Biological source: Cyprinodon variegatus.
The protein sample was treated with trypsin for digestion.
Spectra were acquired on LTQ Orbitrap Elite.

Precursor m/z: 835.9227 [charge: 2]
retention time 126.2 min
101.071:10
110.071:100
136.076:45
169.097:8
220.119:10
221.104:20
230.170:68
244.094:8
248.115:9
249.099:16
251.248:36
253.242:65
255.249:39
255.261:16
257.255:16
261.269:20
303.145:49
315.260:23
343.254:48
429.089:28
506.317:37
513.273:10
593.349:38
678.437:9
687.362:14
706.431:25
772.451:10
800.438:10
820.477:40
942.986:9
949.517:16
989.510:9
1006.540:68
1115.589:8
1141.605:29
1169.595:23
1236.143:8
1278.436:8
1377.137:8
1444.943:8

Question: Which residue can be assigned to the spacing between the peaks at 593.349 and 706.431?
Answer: The gap is 113.082, which matches leucine or isoleucine (L/I), residue mass 113.084.

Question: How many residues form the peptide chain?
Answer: 12 residues long.

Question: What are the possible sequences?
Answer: {"(+229.16)-IYSLNEGYAQHF": 0.99}

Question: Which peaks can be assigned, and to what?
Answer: y2+ 303.15; b1+ 343.25; b2+ 506.32; b3+ 593.35; b4+ 706.43; b5+ 820.48; b6+ 949.52; b7+ 1006.54; b8+ 1169.60; b7-NH3+ 989.51; a1+ 315.26; a4+ 678.44; a8+ 1141.61; int. NE 244.09; imm(Q) 101.07; imm(H) 110.07; imm(Y) 136.08; tag ion 230.17

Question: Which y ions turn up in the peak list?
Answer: y2.

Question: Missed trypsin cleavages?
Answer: Zero.

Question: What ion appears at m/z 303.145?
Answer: The identity of the m/z 303.145 peak is y2+: the last 2 residues (HF), charge 1+.

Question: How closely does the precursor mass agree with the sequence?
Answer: Error in ppm: +0.3 (calculated m/z 835.9224).